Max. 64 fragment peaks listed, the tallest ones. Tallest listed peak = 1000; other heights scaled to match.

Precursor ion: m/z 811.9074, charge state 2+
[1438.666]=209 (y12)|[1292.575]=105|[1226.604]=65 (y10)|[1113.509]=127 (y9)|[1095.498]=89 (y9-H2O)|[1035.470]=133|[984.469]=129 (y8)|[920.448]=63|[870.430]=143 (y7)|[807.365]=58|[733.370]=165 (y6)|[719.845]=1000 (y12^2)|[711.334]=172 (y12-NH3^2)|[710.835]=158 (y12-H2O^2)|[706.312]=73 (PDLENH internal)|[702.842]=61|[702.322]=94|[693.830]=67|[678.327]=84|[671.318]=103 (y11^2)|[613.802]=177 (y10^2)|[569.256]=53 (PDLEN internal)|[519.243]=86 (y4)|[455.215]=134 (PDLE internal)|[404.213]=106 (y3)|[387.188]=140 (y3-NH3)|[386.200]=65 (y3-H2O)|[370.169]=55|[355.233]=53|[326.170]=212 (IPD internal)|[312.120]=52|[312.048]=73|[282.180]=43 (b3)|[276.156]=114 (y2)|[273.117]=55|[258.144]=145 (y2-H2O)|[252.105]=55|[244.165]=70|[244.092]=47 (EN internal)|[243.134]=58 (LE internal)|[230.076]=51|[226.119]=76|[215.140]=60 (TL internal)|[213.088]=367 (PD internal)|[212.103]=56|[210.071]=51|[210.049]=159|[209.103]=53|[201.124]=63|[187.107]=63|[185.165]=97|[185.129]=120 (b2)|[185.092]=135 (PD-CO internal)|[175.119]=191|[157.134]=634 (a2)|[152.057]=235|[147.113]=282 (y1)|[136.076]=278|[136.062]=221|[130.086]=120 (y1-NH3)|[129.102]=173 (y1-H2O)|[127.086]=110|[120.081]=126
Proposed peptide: AIPDLENHTLDQEK (99%)
Modifications: none; Chemical formula: C69H111N19O26; Share of listed intensity explained: 66%; Cleavages seen: 11 of 13; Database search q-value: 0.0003; Protein: Chromo domain-containing protein cec-4 (cec-4, Q19972); Organism: Caenorhabditis elegans; Measured neutral mass: 1621.800 Da; Residues the ladder does not order: A1-I2, T9-L10

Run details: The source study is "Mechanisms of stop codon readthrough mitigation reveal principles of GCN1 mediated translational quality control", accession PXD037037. Organisms in this study: Caenorhabditis elegans and Homo sapiens. Protein digestion was performed with trypsin. Recorded with HCD fragmentation (instrument: Q Exactive HF).